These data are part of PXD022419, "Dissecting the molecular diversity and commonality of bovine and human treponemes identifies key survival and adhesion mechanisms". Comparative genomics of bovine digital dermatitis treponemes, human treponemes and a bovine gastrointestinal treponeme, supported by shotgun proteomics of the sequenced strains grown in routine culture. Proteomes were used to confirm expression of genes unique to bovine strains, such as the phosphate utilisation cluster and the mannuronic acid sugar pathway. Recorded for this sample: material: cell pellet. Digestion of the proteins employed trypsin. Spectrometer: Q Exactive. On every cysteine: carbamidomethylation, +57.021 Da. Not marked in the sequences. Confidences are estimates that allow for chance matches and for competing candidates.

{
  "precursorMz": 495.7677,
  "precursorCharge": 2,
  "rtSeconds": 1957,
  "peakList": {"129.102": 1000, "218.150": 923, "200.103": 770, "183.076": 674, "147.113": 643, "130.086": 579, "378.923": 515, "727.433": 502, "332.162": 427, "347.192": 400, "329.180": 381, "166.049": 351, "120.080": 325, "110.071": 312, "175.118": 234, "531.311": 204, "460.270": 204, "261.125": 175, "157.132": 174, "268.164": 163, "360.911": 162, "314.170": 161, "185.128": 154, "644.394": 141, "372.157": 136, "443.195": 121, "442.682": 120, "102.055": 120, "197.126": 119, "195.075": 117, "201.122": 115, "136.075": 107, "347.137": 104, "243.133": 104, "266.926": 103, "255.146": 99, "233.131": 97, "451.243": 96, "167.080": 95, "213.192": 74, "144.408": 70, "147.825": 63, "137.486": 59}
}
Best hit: AQM(ox)LAIEAK
Est. probability: 0.99
PTMs: oxidation on M3
Elemental formula: C42H75N11O14S
Theoretical neutral mass: 989.5216 Da
Precursor error: -0.7 ppm
Explained intensity: 72%
Bonds covered: 7 of 8
Measured neutral mass: 989.521 Da
Peak assignments: {"147.11": "y1", "218.15": "y2", "347.19": "y3", "460.27": "y4", "531.31": "y5", "644.39": "y6", "200.10": "b2", "347.14": "b3", "129.10": "y1-H2O", "130.09": "y1-NH3", "201.12": "y2-NH3", "329.18": "y3-H2O", "727.43": "y7-CH4SO", "451.24": "y8-H2O²⁺", "183.08": "b2-NH3", "443.20": "b4-NH3", "157.13": "int LA-CO", "185.13": "int LA", "233.13": "int M(ox)L-CO", "243.13": "int IE", "261.13": "int M(ox)L", "314.17": "int AIE", "332.16": "int M(ox)LA", "102.06": "imm. E"}